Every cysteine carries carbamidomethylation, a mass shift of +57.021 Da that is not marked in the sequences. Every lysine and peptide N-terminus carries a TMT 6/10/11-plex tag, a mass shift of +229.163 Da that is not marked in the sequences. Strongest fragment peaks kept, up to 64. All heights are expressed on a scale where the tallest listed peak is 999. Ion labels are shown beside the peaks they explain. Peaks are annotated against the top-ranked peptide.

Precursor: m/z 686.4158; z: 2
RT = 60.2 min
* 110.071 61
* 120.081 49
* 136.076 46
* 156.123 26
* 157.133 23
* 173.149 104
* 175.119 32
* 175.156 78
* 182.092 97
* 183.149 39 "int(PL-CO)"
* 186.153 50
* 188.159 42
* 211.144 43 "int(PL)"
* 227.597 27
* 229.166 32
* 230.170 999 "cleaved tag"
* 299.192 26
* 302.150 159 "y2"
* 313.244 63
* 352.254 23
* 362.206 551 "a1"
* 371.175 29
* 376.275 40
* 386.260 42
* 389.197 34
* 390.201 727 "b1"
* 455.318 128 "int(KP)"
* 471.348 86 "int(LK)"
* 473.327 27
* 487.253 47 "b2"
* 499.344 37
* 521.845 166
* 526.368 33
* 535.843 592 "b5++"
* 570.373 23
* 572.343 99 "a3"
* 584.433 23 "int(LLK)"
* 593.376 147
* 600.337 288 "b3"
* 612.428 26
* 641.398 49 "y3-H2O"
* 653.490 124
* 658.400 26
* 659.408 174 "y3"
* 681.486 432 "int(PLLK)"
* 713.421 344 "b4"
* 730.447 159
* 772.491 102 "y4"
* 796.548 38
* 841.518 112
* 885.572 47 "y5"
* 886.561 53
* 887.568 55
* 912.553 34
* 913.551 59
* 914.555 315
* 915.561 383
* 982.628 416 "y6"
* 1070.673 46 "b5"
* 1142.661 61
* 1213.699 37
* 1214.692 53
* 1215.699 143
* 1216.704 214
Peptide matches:
* CPLLKPW, 95%
PTMs: only the fixed ones
Chemical formula: C60[13C]8H108N12[15N]2O13S
Cleavages seen: 5 of 6
Cleavage: one end was not made by the enzyme

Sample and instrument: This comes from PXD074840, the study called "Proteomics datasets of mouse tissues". The sample was obtained from Mus musculus. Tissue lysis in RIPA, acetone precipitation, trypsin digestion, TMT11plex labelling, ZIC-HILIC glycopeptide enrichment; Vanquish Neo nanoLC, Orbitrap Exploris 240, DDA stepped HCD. Experimental condition: strain: C57BL/6N; sex: male and female mixed in TMT set. Cleaved with trypsin. The peptide ions were fragmented by HCD; the mass spectrometer was Orbitrap Exploris 240.